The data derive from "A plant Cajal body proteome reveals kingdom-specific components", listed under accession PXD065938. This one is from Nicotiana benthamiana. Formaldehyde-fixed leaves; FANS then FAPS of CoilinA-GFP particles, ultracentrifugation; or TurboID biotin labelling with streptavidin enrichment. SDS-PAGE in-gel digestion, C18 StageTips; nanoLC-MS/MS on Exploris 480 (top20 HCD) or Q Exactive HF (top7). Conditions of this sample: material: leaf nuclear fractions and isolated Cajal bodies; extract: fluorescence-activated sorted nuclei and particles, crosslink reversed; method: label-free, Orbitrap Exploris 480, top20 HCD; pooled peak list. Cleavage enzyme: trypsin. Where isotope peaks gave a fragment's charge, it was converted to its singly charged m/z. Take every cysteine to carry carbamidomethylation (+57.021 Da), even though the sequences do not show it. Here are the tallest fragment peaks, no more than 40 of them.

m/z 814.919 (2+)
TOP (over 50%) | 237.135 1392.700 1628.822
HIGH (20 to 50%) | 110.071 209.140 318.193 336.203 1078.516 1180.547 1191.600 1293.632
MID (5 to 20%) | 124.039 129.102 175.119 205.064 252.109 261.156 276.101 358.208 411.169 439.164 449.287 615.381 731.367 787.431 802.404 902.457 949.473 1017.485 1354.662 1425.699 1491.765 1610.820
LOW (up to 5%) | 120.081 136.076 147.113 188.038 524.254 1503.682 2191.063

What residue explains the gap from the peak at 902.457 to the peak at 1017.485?
The gap equals 115.028 and corresponds to aspartate (D), which has a residue mass of 115.027.

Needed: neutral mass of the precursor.
1627.823 Da. Working: subtract the proton mass 1.00728 from the m/z, then multiply by 2.

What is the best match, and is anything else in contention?
* HVVLYDDGDVEVLR 99%

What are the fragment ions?
110.071 -> imm(H) | 136.076 -> imm(Y) | 175.119 -> y1 | 209.140 -> a2 | 237.135 -> b2 | 318.193 -> b3-H2O | 336.203 -> b3 | 449.287 -> b4 | 615.381 -> y5 | 787.431 -> y7 | 902.457 -> y8 | 1017.485 -> y9 | 1180.547 -> y10 | 1293.632 -> y11 | 1392.700 -> y12 | 1491.765 -> y13 | 1628.822 -> prec

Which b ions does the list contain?
b2, b3 and b4.